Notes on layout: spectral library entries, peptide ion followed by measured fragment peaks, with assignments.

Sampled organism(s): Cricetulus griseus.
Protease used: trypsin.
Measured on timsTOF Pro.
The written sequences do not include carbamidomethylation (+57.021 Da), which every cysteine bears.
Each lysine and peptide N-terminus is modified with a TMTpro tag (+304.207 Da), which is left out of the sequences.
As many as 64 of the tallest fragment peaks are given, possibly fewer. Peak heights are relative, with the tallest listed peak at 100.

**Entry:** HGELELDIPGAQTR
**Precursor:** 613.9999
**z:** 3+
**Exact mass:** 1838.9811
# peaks
{110.072, 30%} <Imm-H>; {155.082, 47%} <internal PG>; {159.090, 10%}; {175.123, 15%}; {184.109, 5%};
{195.074, 3%}; {197.121, 3%}; {201.139, 7%}; {215.139, 5%}; {231.132, 8%};
{243.139, 4%}; {250.150, 3%} <b2(2+)>; {253.233, 50%}; {255.248, 53%}; {257.253, 56%};
{259.260, 57%}; {263.276, 48%}; {265.284, 50%}; {279.140, 8%}; {281.137, 7%};
{300.677, 10%}; {315.178, 24%}; {326.184, 3%}; {333.177, 6%}; {354.180, 2%};
{365.188, 7%}; {369.184, 9%}; {373.138, 4%}; {395.240, 6%}; {399.202, 3%};
{401.231, 5%}; {414.280, 37%} <a1>; {425.223, 2%}; {442.271, 20%} <b1>; {451.224, 2%};
{471.246, 2%} <internal LELD>; {475.258, 3%} <y4>; {499.293, 12%} <b2>; {515.259, 2%} <y5-17>; {532.279, 17%} <y5>;
{551.294, 5%}; {569.305, 4%}; {600.340, 7%} <a3>; {609.426, 3%}; {611.325, 2%} <y6-18>;
{612.311, 14%} <y6-17>; {627.325, 3%}; {628.335, 51%} <b3>; {629.335, 100%} <y6>; {678.460, 2%};
{713.333, 3%}; {713.425, 3%} <a4>; {720.374, 2%}; {735.410, 5%}; {741.420, 22%} <b4>;
{742.420, 24%} <y7>; {797.427, 5%}; {842.468, 6%} <a5>; {852.450, 6%} <b5-18>; {857.446, 19%} <y8>;
{870.462, 32%} <b5>; {970.528, 10%} <y9>; {1065.603, 2%}; {1098.576, 17%} <b7>
Confidence: 0.99